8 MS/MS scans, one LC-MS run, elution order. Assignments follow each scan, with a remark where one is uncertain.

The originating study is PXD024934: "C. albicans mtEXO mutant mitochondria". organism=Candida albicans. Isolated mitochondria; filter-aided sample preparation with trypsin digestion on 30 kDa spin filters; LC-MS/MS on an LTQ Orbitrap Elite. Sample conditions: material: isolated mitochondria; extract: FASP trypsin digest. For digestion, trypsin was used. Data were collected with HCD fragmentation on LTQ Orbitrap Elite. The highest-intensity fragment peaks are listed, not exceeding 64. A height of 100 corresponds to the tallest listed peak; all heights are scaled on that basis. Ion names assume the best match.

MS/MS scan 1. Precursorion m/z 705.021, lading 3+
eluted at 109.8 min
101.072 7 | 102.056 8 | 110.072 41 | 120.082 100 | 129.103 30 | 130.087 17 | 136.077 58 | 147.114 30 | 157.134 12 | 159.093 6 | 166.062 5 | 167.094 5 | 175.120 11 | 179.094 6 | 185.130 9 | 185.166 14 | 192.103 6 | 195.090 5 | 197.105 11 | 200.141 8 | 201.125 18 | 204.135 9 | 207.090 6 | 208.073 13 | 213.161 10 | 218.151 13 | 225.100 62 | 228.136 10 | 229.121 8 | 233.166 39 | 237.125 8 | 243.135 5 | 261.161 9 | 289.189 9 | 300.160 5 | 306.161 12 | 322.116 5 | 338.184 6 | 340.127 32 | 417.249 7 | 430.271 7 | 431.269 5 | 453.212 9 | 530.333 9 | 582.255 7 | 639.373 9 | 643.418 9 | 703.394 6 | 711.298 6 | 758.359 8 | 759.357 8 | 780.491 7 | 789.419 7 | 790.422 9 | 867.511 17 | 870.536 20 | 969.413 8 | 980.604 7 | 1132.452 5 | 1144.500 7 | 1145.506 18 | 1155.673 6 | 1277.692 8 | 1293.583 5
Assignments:
147.114,y(1)+
218.151,y(2)+
289.189,y(3)+
417.249,y(4)+
530.333,y(5)+
643.418,y(6)+
867.511,y(8)+
980.604,y(9)+
225.100,b(2)+
340.127,b(3)+
453.212,b(4)+
582.255,b(5)+
711.298,b(6)+
1132.452,b(10)+
129.103,y(1)-H2O+
130.087,y(1)-NH3+
200.141,y(2)-H2O+
201.125,y(2)-NH3+
207.090,b(2)-H2O+
322.116,b(3)-H2O+
197.105,a(2)+
229.121,internal-DI
243.135,internal-IE
338.184,internal-LSH
101.072,imm. Q
102.056,imm. E
110.072,imm. H
136.077,imm. Y
Possible identities:
#1 SHDIEEGSNYLSHLLQAAK picked at isotope +1	secure, 99%
Chemical formula: C91H142N26O32 | Explained intensity: 51% | Protein's organism: Candida albicans

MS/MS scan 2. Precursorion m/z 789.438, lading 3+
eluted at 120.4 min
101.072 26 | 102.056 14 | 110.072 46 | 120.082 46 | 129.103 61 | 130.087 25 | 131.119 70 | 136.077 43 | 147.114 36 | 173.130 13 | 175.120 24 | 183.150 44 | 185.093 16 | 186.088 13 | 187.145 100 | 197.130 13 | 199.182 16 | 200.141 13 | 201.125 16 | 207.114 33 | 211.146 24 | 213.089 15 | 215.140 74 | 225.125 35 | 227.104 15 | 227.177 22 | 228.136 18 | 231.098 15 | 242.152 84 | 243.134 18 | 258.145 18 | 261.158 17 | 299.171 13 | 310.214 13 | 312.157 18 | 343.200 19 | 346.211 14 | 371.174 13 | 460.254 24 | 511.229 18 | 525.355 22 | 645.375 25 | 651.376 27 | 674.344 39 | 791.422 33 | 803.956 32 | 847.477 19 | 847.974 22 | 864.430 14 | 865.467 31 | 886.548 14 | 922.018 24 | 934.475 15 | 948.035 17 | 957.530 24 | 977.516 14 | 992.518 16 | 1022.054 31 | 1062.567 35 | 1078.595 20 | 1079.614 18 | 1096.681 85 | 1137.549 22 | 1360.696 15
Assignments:
147.114,y(1)+
346.211,y(3)+
460.254,y(4)+
886.548,y(8)+
1096.681,y(10)+
803.956,y(14)++
847.477,y(15)++
242.152,b(2)+
343.200,b(3)+
129.103,y(1)-H2O+
130.087,y(1)-NH3+
258.145,y(2)-NH3+
225.125,b(2)-NH3+
299.171,internal-INA
310.214,internal-PIV
101.072,imm. Q
102.056,imm. E
110.072,imm. H
120.082,imm. F
847.974,y(15)++ isotope
Possible identities:
#1 IQTESLSPEFHPIVTLINAQK picked at isotope +1	probable, 90%
Chemical formula: C107H173N27O33 | Explained intensity: 36% | Protein's organism: Candida albicans

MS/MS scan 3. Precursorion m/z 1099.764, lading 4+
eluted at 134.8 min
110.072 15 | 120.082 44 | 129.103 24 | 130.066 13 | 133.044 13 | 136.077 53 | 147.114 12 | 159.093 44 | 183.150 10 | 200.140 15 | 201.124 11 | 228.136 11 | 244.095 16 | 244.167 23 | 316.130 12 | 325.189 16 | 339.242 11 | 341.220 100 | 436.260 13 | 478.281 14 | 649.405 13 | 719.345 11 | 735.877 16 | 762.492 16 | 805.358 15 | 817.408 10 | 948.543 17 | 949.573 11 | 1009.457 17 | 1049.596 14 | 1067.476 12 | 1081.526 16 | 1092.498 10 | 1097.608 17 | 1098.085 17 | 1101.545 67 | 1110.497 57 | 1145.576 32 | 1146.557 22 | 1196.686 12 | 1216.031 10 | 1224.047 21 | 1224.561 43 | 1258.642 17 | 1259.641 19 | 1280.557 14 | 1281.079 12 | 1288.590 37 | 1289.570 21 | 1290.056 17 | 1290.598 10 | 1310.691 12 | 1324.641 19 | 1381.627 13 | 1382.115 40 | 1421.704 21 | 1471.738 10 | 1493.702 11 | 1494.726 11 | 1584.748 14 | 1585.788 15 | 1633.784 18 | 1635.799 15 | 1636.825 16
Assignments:
147.114,y(1)+
244.167,y(2)+
341.220,y(3)+
478.281,y(4)+
1145.576,y(10)+
1258.642,y(11)+
1421.704,y(12)+
1009.457,y(17)++
1110.497,y(19)++
1224.047,y(21)++
1288.590,y(22)++
1381.627,y(23)++
339.242,b(3)+
649.405,b(6)+
762.492,b(7)+
948.543,b(9)+
1049.596,b(10)+
1196.686,b(11)+
1310.691,b(12)+
735.877,b(13)++
1633.784,b(14)+
817.408,b(14)++
129.103,y(1)-H2O+
436.260,b(4)-NH3+
200.140,internal-LN-CO
201.124,internal-IS
228.136,internal-LN
244.095,internal-EN
316.130,internal-WE
325.189,internal-PLN
110.072,imm. H
120.082,imm. F
133.044,imm. C(cam)
136.077,imm. Y
159.093,imm. W
1259.641,y(11)+ isotope
Possible identities:
#1 KPLNPVLGETFNC[Carbamidomethyl]YWENISDDC[Carbamidomethyl]SAYYISEQVSHHPPK picked at isotope +1	probable, 95%
Chemical formula: C196H284N50O62S2 | Explained intensity: 62% | Protein's organism: Candida albicans

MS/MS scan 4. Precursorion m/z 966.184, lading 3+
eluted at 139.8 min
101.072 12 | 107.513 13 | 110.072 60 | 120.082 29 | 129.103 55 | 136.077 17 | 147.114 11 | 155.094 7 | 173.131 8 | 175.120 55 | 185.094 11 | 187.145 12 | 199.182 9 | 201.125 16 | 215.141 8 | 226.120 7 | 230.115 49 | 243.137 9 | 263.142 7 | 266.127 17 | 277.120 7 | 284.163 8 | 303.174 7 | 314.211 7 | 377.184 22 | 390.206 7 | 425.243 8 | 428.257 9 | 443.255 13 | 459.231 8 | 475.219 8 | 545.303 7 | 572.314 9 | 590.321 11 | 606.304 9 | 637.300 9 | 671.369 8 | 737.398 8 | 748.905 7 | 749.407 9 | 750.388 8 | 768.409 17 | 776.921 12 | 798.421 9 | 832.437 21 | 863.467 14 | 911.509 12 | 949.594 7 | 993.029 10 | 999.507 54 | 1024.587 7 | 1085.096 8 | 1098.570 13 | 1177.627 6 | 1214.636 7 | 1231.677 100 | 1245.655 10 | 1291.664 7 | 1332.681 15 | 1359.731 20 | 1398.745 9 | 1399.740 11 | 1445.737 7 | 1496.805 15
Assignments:
175.120,y(1)+
637.300,y(5)+
750.388,y(6)+
863.467,y(7)+
1231.677,y(11)+
1359.731,y(12)+
1496.805,y(13)+
748.905,y(13)++
1291.664,y(23)++
428.257,b(4)+
798.421,b(8)+
911.509,b(9)+
1024.587,b(10)+
1398.745,b(13)+
768.409,b(14)++
832.437,b(15)++
1214.636,y(11)-NH3+
671.369,y(12)-H2O++
263.142,b(5)-NH3++
185.094,internal-PS
187.145,internal-TI-CO
215.141,internal-TI
226.120,internal-QP
266.127,internal-HQ
277.120,internal-EF
101.072,imm. Q
110.072,imm. H
120.082,imm. F
749.407,y(13)++ isotope
1399.740,b(13)+ isotope
Possible identities:
#1 KLADNGQAILC[Carbamidomethyl]TIHQPSAILLAEFDR picked at isotope +2	probable, 90%
Chemical formula: C127H208N36O39S | Explained intensity: 53% | Protein's organism: Candida albicans

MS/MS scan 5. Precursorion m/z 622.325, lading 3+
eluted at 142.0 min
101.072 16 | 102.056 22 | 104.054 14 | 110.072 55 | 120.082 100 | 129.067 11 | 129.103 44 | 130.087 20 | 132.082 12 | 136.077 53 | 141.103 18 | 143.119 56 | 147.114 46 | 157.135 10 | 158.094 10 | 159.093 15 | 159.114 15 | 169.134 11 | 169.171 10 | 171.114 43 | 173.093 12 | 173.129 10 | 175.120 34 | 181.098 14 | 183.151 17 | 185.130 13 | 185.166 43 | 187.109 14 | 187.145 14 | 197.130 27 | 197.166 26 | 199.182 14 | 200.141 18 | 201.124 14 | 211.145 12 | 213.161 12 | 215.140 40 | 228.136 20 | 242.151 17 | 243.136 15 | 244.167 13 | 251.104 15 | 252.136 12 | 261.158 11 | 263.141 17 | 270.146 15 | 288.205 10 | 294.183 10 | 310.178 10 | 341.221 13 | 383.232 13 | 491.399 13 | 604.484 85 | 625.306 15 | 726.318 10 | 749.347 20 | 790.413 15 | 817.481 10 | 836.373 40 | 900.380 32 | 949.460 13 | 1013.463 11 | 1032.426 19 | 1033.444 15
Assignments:
175.120,y(1)+
288.205,y(2)+
726.318,y(5)+
900.380,y(7)+
1013.463,y(8)+
171.114,b(2)+
242.151,b(3)+
158.094,y(1)-NH3+
749.347,y(6)-CH4SO+
949.460,y(8)-CH4SO+
143.119,a(2)+
104.054,imm. M
Possible identities:
#1 GLANPTALLLSSC[Carbamidomethyl]M[Oxidation]MLR picked at isotope +1	uncertain, 45%
#2 GLANPTALLLSSC[Carbamidomethyl]MM[Oxidation]LR picked at isotope +1	outside chance, 30%
These differ only in where the modification sits.

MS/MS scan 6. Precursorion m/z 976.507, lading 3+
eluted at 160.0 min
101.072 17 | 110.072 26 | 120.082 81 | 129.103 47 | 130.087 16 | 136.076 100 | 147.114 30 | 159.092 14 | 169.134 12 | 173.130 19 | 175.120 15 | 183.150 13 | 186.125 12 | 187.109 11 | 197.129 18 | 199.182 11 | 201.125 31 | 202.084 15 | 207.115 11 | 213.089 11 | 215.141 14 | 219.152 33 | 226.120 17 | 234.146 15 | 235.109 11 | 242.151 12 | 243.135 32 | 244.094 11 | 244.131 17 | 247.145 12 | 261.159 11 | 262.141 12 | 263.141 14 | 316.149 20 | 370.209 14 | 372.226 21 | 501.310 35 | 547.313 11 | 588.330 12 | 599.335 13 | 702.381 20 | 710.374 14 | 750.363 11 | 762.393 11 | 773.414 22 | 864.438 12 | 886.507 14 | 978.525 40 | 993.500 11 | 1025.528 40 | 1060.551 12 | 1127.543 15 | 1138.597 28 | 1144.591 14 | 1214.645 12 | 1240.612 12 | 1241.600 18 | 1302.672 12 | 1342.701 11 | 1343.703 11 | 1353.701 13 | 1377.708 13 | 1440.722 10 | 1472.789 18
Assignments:
147.114,y(1)+
262.141,y(2)+
547.313,y(5)+
710.374,y(6)+
1025.528,y(9)+
1138.597,y(10)+
201.125,b(2)+
316.149,b(3)+
1127.543,b(9)+
1240.612,b(10)+
1353.701,b(11)+
129.103,y(1)-H2O+
130.087,y(1)-NH3+
244.131,y(2)-H2O+
750.363,b(12)-NH3++
173.130,a(2)+
136.076,imm. Y
Possible identities:
#1 LSDYYIDKELIYNSAISDIYTAIDK picked at isotope +1	probable, 85%
#2 LSDYYIDKELIYN[Deamidated]SAISDIYTAIDK	outside chance, 5%
A deamidated peptide is hard to tell from a heavier isotope of the unmodified one.
Chemical formula: C134H204N28O45 | Explained intensity: 35% | Protein's organism: Candida albicans

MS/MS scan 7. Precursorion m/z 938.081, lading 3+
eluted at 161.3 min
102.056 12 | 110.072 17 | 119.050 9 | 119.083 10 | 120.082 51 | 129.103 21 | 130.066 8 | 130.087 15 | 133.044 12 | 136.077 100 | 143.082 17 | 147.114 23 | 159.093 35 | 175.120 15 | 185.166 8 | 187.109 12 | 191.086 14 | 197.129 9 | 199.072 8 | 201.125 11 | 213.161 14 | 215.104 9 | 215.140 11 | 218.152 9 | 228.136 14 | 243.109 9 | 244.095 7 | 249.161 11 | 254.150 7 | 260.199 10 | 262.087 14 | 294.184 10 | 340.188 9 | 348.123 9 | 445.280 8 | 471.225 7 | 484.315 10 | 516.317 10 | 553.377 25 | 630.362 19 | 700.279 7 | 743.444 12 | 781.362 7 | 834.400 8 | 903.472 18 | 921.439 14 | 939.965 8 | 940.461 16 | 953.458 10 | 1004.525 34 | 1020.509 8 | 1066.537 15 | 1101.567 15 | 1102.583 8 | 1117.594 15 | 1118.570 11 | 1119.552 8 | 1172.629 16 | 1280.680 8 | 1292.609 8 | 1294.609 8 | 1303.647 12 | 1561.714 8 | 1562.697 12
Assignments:
147.114,y(1)+
218.152,y(2)+
445.280,y(4)+
516.317,y(5)+
630.362,y(6)+
743.444,y(7)+
903.472,y(8)+
1004.525,y(9)+
1280.680,y(11)+
348.123,b(3)+
129.103,y(1)-H2O+
130.087,y(1)-NH3+
201.125,y(2)-NH3+
191.086,a(2)+
197.129,internal-IT-H2O
215.140,internal-IT
228.136,internal-IN
244.095,internal-EN
262.087,internal-C[Carbamidomethyl]T
102.056,imm. E
120.082,imm. F
133.044,imm. C(cam)
136.077,imm. Y
159.093,imm. W
Possible identities:
#1 SMENEC[Carbamidomethyl]TEFWDTYITC[Carbamidomethyl]INANLAK picked at isotope +2	probable, 95%
Chemical formula: C120H180N30O42S3 | Explained intensity: 52% | Protein's organism: Candida albicans

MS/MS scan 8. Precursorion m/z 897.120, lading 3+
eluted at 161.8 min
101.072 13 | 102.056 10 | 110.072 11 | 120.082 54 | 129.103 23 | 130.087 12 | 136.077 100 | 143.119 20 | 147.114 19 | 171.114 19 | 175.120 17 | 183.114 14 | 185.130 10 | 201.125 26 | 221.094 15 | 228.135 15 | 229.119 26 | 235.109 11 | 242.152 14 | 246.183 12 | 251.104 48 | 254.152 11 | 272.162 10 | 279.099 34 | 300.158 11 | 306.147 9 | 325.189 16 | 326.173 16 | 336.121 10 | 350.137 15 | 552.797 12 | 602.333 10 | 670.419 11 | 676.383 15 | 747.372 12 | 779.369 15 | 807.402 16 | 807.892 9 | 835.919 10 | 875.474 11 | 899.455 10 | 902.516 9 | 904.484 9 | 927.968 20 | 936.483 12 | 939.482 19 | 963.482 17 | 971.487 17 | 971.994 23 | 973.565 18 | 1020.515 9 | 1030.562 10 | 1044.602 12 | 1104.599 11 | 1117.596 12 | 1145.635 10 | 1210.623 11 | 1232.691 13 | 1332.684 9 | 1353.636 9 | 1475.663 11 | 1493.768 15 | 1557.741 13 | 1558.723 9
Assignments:
175.120,y(1)+
1353.636,y(11)+
1557.741,y(13)+
779.369,y(13)++
835.919,y(14)++
971.487,y(17)++
229.119,b(2)+
747.372,b(7)+
1117.596,y(9)-CH4SO+
201.125,a(2)+
254.152,internal-LAS-H2O
272.162,internal-LAS
336.121,internal-DYG
102.056,imm. E
120.082,imm. F
136.077,imm. Y
971.994,y(17)++ isotope
Possible identities:
#1 LDYGANLASLLGFGDNKEFVELM[Oxidation]R picked at isotope +1	favoured, 80%